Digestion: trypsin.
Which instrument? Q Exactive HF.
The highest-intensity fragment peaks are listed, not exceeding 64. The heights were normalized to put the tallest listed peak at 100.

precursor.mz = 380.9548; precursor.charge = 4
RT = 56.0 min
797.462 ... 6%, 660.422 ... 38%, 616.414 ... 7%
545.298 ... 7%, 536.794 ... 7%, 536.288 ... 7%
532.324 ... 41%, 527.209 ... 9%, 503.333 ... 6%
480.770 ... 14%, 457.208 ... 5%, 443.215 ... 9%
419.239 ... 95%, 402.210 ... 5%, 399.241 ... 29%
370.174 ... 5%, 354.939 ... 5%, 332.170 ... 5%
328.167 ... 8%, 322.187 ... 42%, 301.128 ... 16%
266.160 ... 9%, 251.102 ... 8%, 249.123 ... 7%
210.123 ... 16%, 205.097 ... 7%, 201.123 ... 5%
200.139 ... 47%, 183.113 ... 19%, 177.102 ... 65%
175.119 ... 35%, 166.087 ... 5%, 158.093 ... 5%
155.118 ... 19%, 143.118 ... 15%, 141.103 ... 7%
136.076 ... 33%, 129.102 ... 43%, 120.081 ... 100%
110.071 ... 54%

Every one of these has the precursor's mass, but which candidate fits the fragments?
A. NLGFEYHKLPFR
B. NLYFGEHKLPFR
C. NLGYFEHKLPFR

NLGFEYHKLPFR, candidate A. In terms of matched b and y ions, the counts are 9 for A, 7 for B and 7 for C.

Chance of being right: 99%
Fragment annotation: 120.081 [F immonium] | 419.239 [y3] | 177.102 [internal GF-CO] | 110.071 [H immonium] | 200.139 [a2] | 322.187 [y2] | 532.324 [y4] | 660.422 [y5] | 175.119 [y1] | 136.076 [Y immonium] | 399.241 [y6++] | 301.128 [internal YH] | 210.123 [y3++] | 480.770 [y7++] | 266.160 [internal HK] | 536.794 [y8-H2O++ M+1] | 205.097 [internal GF] | 536.288 [y8-H2O++] | 545.298 [y8++] | 402.210 [y3-NH3] | 158.093 [y1-NH3]